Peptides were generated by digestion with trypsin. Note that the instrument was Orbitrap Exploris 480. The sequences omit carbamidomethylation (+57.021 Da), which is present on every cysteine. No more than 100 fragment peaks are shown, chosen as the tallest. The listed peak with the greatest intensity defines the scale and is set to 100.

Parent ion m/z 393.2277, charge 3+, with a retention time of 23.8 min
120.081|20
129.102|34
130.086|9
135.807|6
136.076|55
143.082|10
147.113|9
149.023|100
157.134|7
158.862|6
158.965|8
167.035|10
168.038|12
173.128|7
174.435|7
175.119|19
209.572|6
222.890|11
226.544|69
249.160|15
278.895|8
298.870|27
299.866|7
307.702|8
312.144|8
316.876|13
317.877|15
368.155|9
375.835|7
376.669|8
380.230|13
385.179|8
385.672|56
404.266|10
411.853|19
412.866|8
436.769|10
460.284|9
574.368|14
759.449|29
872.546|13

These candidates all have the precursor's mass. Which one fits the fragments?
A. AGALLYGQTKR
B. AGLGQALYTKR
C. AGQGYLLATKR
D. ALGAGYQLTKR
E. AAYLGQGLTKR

Answer: E
How many b and y ions does each candidate match? 2 for A, 2 for B, 2 for C, 2 for D and 8 for E.

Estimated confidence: very strong, 99%
Ions assigned: 175.119 -> y1; 404.266 -> y3; 574.368 -> y5; 759.449 -> y7; 380.230 -> y7++; 872.546 -> y8; 436.769 -> y8++; 143.082 -> b2; 136.076 -> immonium Y